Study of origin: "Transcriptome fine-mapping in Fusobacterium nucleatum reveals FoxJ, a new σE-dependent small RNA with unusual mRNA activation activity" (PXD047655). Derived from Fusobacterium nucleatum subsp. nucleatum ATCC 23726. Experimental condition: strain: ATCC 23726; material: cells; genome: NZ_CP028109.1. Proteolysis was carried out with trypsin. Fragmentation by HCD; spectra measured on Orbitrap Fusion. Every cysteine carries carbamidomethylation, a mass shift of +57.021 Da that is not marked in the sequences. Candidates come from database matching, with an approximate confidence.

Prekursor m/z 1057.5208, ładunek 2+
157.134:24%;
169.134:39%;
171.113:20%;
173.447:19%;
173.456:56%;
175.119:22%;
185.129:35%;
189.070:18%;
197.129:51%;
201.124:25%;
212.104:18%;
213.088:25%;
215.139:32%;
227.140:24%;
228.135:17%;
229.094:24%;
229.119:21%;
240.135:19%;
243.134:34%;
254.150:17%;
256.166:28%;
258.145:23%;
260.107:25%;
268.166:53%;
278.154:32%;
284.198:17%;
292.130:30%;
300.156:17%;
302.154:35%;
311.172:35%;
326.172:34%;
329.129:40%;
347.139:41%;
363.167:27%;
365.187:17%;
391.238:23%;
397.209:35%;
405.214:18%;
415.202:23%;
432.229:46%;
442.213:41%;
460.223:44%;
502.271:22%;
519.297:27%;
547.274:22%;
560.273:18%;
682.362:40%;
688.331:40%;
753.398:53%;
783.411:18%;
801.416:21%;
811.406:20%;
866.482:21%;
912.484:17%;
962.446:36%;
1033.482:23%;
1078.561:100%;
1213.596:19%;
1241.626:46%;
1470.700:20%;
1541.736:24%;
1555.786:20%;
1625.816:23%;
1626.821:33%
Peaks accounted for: 278.154: y2, 391.238: y3, 519.297: y4, 682.362: y5, 753.398: y6, 866.482: y7, 1078.561: y9, 1241.626: y10, 1470.700: y12, 1541.736: y13, 347.139: b4, 460.223: b5, 502.271: y4-NH3, 329.129: b4-H2O, 442.213: b5-H2O, 432.229: a5, 260.107: int AMG, 284.198: int GLL, 300.156: int DIA, 302.154: int MGL, 326.172: int PDI, 363.167: int AYQ, 397.209: int PDIA, 405.214: int YQI, 560.273: int PDIAY, 688.331: int PDIAYQ
Ranked matches: {"SAMGLLANDYPDIAYQIMK": "99%"}
Molecular formula: C94H148N22O29S2
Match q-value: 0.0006
Source protein: MutL protein (HMPREF0397_1008, D5RCS3)
Protein positions: 438-456
Neutral mass: 2113.027 Da
Specificity: one end was not made by the enzyme
Order taken from the database: S1-G4, N8-D9, P11-D12, M18-K19